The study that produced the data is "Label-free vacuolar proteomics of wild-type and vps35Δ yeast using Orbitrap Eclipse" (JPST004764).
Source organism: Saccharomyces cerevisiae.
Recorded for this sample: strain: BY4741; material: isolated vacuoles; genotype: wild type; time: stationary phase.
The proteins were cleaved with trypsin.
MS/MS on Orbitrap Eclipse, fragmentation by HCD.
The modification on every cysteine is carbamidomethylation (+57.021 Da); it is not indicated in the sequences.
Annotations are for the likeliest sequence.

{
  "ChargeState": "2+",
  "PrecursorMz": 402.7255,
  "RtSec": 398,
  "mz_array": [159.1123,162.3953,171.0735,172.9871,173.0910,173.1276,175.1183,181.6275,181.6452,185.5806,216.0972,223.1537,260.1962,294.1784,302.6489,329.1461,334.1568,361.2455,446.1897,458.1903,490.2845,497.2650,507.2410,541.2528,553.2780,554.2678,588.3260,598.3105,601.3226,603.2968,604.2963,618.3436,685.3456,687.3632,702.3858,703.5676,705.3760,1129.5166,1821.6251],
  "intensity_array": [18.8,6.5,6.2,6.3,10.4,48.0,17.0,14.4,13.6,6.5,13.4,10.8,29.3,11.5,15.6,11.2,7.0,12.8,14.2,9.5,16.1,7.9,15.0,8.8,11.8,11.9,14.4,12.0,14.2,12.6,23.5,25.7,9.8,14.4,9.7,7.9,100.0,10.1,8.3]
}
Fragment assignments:
260.1962: y2 +IK
361.2455: y3 +T
490.2845: y4 +E
618.3436: y5 +Q
705.3760: y6 +S
601.3226: y5-17
687.3632: y6-18
159.1123: a2
446.1897: internal-SQET
Interpretation: VSQETIK, confident
Molecular formula: C34H61N9O13
Calculated monoisotopic mass: 803.4389 Da
Mass error: -3.0 ppm
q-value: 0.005
From protein: Glutaredoxin-1 (GRX1, P25373)
Taxon: Saccharomyces cerevisiae
Observed mass: 803.436 Da